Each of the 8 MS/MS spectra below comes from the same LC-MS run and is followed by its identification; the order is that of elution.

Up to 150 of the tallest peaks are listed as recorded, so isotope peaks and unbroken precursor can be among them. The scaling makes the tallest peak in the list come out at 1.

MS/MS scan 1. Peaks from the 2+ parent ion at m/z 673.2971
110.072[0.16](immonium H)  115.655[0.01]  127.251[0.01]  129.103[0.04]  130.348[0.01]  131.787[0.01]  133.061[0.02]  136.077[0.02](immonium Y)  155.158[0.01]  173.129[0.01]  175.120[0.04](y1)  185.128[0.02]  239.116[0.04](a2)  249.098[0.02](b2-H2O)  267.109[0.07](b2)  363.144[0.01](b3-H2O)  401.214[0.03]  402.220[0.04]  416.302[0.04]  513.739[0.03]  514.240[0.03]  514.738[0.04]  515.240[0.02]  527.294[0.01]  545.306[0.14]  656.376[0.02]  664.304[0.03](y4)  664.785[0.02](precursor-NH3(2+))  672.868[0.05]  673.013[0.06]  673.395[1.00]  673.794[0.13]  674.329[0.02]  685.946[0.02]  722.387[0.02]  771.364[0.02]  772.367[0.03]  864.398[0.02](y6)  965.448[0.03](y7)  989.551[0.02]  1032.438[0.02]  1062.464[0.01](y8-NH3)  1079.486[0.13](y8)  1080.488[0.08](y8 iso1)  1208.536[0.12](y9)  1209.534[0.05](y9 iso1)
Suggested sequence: HENTAEYYYR
Posterior probability: 0.99
Next best: none
Protein match: Site-specific DNA-methyltransferase (adenine-specific) (SAMN02745219_03023, A0A1M6L0U3)
Residues: 92-101

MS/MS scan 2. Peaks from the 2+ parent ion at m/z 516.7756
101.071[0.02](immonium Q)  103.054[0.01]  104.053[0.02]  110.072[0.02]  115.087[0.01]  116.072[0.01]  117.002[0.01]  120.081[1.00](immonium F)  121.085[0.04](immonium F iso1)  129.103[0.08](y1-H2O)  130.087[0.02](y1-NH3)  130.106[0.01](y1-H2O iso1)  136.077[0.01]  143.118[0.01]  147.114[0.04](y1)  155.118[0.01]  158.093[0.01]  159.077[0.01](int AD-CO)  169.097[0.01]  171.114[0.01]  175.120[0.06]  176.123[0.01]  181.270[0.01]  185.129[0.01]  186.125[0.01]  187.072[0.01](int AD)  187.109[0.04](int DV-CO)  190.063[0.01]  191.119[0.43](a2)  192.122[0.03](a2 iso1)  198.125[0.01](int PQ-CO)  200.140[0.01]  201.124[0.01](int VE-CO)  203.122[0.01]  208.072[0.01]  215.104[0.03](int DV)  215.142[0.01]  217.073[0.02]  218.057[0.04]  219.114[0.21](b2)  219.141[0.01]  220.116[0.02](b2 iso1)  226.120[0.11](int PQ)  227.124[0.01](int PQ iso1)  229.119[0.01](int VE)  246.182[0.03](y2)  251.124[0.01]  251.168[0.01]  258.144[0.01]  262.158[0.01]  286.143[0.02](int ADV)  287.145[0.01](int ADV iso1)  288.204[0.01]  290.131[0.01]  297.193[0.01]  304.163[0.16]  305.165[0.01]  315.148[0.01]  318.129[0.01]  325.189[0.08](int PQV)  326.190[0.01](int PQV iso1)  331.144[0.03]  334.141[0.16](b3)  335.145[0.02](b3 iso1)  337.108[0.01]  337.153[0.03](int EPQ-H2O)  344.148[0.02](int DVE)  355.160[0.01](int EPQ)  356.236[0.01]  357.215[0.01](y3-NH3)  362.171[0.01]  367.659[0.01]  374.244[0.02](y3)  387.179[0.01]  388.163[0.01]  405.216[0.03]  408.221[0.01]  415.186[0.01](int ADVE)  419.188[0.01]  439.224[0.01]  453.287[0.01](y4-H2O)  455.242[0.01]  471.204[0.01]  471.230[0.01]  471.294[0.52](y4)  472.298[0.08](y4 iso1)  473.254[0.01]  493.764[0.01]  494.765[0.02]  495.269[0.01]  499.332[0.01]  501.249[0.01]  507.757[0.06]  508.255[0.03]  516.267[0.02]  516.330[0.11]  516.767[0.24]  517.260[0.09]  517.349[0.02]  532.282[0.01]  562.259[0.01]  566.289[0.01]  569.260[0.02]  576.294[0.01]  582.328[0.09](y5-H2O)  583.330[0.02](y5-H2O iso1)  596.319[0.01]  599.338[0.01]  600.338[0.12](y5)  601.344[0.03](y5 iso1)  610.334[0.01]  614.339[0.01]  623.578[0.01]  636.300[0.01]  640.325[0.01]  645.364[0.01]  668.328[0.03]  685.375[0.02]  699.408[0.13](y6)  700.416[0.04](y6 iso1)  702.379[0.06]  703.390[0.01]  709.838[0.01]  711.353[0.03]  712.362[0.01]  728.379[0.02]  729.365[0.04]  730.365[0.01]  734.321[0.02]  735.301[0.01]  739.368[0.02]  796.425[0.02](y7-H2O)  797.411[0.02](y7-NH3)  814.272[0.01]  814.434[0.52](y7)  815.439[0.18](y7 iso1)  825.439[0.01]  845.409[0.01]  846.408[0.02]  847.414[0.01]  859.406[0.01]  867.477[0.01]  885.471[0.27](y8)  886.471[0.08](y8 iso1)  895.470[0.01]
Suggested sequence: FADVEPQVK
Posterior probability: 0.99
Next best: none
Protein match: Formiminotetrahydrofolate cyclodeaminase (SAMN02745219_02209, A0A1M6I5P9)
Residues: 53-61

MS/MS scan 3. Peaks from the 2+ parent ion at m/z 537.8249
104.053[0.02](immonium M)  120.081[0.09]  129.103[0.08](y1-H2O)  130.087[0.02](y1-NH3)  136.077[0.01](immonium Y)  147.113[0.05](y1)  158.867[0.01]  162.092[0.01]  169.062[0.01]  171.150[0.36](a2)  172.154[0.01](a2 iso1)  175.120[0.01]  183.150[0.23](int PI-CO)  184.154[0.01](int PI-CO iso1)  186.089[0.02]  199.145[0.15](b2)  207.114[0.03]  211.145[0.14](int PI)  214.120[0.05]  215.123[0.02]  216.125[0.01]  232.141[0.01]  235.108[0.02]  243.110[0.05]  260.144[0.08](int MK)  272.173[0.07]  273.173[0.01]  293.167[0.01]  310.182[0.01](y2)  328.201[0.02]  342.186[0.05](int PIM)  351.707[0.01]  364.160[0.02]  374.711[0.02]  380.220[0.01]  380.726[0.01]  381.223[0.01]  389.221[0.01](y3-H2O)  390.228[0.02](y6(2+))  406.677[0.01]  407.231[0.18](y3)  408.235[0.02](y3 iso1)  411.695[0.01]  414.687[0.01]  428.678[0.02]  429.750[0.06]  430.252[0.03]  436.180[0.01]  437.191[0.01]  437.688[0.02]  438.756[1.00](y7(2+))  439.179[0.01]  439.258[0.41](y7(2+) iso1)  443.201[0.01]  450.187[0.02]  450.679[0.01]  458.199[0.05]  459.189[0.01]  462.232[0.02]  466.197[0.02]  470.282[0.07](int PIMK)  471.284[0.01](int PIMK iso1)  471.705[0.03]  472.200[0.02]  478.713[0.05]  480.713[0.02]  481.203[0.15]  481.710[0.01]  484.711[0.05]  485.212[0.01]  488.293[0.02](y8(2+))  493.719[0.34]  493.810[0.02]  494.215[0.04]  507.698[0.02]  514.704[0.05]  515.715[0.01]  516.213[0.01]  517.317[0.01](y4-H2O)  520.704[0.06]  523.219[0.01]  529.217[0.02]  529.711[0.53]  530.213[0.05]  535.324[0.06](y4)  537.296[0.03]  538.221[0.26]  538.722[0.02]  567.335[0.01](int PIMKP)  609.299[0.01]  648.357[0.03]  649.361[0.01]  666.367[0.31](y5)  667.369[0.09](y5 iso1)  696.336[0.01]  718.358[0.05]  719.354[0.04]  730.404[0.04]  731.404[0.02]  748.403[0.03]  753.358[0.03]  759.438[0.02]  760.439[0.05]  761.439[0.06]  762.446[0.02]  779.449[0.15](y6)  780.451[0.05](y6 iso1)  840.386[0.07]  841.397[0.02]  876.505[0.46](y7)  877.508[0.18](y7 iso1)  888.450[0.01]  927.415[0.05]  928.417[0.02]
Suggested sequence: VVPIMKPYK
Posterior probability: 0.99
Next best: none
Likely co-fragmented peptide: FSSGSFTEGR, 2+, precursor 537.75. Ions: 175.120 -> y1 | 232.141 -> y2 | 235.108 -> b2 | 462.232 -> y4 | 466.197 -> b5 | 609.299 -> y5 | 696.336 -> y6 | 753.358 -> y7 | 840.386 -> y8 | 927.415 -> y9

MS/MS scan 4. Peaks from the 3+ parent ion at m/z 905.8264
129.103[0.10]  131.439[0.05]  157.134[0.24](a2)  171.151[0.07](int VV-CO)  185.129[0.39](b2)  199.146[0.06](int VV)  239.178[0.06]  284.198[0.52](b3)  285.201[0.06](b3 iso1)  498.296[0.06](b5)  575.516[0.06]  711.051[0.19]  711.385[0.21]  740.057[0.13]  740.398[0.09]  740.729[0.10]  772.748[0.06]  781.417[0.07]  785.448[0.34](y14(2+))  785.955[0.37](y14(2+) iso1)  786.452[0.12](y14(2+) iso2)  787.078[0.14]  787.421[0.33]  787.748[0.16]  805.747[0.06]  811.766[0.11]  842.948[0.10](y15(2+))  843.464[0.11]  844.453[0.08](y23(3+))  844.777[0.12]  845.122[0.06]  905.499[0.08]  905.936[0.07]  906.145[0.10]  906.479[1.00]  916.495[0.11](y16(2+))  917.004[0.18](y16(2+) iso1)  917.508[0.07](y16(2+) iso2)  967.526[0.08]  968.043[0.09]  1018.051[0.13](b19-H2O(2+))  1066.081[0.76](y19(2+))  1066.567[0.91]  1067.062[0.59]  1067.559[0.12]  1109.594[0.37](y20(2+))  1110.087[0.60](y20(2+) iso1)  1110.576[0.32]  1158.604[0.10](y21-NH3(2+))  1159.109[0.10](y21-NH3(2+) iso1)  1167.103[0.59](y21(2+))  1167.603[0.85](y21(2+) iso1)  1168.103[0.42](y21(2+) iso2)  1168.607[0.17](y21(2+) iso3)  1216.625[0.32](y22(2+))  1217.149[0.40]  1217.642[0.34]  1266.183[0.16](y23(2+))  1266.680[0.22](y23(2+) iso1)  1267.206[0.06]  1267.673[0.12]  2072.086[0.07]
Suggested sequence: AIVVDSPTTFDAPVKEPERFKAAAR
Posterior probability: 0.90
Next best: none
Protein match: Aldehyde:ferredoxin oxidoreductase (SAMN02745219_01163, A0A1M6EA57)
Residues: 201-225

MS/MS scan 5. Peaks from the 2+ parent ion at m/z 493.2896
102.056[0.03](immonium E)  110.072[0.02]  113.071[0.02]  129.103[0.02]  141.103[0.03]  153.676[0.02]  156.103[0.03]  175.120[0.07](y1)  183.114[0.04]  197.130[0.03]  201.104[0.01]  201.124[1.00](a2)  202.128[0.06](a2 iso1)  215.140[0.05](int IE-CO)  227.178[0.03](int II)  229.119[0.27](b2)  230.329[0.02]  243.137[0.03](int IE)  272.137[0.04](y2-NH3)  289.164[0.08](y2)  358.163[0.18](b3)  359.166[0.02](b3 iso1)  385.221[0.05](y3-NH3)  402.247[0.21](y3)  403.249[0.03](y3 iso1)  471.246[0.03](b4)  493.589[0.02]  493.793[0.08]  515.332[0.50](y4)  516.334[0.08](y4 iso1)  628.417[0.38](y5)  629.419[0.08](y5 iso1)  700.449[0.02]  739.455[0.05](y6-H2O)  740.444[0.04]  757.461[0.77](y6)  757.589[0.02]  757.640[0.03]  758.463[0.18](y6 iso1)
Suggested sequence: DIEIILNR
Posterior probability: 0.99
Next best: none
Protein match: Phosphoribosylformylglycinamidine synthase subunit PurL (purL, A0A1M6J4M5)
Residues: 132-139

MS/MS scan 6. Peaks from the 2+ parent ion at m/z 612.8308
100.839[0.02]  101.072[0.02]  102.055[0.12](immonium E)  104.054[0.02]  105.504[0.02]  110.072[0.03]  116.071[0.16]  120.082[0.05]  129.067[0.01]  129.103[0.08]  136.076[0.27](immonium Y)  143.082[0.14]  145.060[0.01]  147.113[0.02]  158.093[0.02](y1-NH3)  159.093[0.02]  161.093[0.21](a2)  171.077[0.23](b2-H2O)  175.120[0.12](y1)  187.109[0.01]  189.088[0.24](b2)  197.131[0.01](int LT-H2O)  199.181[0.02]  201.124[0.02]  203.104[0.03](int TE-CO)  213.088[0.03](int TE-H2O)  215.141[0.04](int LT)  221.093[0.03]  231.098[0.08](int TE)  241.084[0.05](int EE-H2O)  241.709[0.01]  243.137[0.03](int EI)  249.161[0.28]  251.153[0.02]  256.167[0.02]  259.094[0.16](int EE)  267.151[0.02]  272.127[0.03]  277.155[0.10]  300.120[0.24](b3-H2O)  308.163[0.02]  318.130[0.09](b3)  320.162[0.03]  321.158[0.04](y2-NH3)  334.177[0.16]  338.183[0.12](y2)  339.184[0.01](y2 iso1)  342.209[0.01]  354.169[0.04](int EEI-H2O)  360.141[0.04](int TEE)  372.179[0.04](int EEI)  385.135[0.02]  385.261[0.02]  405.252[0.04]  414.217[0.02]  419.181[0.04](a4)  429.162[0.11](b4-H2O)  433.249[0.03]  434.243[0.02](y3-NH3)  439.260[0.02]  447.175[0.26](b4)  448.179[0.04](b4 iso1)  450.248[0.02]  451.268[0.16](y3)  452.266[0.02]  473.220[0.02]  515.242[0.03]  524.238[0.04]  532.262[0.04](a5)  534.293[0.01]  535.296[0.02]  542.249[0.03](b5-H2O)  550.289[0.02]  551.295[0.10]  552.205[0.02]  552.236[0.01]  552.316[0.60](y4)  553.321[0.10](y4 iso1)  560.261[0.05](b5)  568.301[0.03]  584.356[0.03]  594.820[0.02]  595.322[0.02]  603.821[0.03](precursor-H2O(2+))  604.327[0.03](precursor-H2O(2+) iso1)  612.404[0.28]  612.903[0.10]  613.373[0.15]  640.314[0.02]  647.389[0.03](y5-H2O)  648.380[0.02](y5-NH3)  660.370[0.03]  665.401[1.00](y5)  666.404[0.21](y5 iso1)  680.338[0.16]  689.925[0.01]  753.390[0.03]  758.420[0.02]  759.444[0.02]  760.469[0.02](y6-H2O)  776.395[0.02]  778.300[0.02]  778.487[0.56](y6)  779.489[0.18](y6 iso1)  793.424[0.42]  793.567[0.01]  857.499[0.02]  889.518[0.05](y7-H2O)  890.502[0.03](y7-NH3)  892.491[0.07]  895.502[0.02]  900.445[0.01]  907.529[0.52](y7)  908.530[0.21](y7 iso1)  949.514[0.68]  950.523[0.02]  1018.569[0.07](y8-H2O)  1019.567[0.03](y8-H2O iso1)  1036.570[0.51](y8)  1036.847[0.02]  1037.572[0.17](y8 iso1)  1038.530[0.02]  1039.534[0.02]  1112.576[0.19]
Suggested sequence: STEEILTLYR
Posterior probability: 0.99
Next best: none
Protein match: N-acetyl-gamma-glutamyl-phosphate reductase (argC, A0A1M6J209)
Residues: 261-270
Likely co-fragmented peptide: IYGVLETQFR, 2+, precursor 613.34. Ions: 277.155 -> b2 | 334.177 -> b3 | 433.249 -> b4 | 450.248 -> y3 | 551.295 -> y4 | 680.338 -> y5 | 793.424 -> y6 | 892.491 -> y7 | 949.514 -> y8 | 1112.576 -> y9

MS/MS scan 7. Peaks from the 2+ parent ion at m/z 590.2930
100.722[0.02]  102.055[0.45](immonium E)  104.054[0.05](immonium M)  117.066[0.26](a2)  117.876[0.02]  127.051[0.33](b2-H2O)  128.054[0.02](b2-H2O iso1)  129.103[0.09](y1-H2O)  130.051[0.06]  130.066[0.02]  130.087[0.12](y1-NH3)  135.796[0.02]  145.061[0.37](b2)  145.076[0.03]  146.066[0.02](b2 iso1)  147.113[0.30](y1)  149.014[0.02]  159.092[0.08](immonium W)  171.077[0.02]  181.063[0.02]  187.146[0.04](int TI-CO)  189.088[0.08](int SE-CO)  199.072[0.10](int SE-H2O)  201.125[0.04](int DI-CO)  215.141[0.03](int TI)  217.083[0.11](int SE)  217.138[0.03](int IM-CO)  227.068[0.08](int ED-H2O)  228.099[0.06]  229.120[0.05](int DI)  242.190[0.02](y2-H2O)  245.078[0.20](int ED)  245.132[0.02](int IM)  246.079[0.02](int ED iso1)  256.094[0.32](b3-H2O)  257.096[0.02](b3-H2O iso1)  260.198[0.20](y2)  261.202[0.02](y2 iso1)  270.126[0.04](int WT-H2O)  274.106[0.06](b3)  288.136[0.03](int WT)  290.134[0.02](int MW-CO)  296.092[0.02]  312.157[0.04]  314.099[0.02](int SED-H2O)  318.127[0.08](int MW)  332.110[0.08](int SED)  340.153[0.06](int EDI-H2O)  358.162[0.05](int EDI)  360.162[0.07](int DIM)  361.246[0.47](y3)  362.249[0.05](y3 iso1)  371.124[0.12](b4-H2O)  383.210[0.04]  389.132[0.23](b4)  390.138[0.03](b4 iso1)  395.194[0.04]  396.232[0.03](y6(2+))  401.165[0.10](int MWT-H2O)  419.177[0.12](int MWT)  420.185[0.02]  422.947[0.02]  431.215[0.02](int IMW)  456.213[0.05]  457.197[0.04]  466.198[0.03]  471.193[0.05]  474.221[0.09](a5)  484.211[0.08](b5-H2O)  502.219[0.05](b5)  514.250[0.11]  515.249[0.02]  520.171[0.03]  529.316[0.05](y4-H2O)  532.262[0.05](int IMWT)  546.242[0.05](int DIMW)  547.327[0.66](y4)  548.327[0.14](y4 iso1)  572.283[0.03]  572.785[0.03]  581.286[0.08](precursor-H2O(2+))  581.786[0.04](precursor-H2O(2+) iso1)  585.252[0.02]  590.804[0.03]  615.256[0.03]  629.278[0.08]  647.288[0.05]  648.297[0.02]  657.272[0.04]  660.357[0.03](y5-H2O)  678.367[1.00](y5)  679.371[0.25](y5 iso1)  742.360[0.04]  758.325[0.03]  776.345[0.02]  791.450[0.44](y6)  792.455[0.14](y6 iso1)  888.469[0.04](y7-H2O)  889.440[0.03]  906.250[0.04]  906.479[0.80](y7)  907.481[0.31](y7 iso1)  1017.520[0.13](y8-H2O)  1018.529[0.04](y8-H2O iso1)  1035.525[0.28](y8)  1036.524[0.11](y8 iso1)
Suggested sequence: GSEDIMWTIK
Posterior probability: 0.99
Next best: none

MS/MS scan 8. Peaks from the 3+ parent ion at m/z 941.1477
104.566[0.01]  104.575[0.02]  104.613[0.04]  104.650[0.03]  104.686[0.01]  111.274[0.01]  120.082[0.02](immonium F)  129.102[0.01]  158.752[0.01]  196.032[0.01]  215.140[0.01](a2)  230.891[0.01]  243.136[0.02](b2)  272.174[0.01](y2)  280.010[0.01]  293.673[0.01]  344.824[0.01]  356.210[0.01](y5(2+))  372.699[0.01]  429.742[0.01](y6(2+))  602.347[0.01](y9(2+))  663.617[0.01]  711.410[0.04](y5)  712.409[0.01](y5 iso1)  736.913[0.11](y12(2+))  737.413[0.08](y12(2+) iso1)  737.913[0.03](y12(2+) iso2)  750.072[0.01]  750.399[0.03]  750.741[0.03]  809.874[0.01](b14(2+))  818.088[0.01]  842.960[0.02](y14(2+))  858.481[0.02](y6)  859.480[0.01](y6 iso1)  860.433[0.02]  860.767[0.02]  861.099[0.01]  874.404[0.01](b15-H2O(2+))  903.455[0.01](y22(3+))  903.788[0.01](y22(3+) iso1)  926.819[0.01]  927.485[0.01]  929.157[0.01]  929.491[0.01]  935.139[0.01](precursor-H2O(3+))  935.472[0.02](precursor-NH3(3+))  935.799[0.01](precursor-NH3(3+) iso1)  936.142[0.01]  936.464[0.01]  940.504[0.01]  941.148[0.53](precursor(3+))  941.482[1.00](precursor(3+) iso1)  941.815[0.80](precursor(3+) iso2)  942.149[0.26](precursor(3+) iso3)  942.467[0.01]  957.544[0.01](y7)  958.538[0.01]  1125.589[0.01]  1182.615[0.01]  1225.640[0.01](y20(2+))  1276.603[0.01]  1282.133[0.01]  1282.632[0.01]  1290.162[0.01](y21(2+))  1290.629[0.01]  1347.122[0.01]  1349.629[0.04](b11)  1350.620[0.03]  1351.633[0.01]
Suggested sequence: IEESDMYLRPDPATFVVFPWRPR
Posterior probability: 0.90
Next best: none

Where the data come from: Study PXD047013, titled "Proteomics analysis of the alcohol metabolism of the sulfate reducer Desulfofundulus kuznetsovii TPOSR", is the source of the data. The sample under study is from Desulfofundulus sp. TPOSR. Experimental condition: strain: TPOSR (DSM 110707); genome: GCF_011393055.1; material: cells; treatment: lactate (20 mM) as electron donor; time: mid-exponential phase. The enzyme used for digestion was trypsin. Fragmentation: HCD; instrument: Orbitrap Exploris 480.